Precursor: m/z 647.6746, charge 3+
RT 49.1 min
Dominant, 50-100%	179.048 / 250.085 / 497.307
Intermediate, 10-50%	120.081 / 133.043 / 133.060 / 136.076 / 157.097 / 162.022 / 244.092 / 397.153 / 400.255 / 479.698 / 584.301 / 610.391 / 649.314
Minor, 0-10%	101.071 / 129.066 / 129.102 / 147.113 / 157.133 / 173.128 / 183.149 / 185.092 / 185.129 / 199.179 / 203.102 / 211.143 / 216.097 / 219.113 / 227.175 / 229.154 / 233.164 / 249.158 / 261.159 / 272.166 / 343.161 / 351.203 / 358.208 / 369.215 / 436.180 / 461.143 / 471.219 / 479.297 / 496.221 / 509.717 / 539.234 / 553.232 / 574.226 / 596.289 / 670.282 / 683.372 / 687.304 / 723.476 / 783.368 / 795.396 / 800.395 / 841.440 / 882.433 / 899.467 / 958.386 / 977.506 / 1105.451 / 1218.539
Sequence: SPYQEHTDFLLIPPGVK
Certainty: 99%
Formula: C91H137N21O26 | Monoisotopic mass: 1940.0044 Da | Precursor mass error: -1.2 ppm | Matched intensity: 37% | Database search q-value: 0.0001 | Neutral mass: 1940.002 Da | Residues whose order the peaks leave open: S1-P2, Y3-D8, P14-V16
Peak identities: y5 497.31; immonium F 120.08; y6 610.39; b8^2 479.70; immonium Y 136.08; a2 157.10; y4 400.26; b2 185.09; b9^2 553.23; y7 723.48; b9 1105.45; y1-18 129.10; internal PPGV 351.20; b10 1218.54; y1 147.11; immonium Q 101.07; y5^2 249.16; y2-17 229.15; b8 958.39

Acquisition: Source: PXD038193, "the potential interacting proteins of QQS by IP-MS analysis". This sample is of Arabidopsis thaliana origin. The sample: material: anthers; time: flower stage 12-15; genotype: QQS overexpression (35S:QQS-GFP); extract: anti-GFP immunoprecipitation. The digest was prepared with trypsin. Instrument: LTQ, HCD.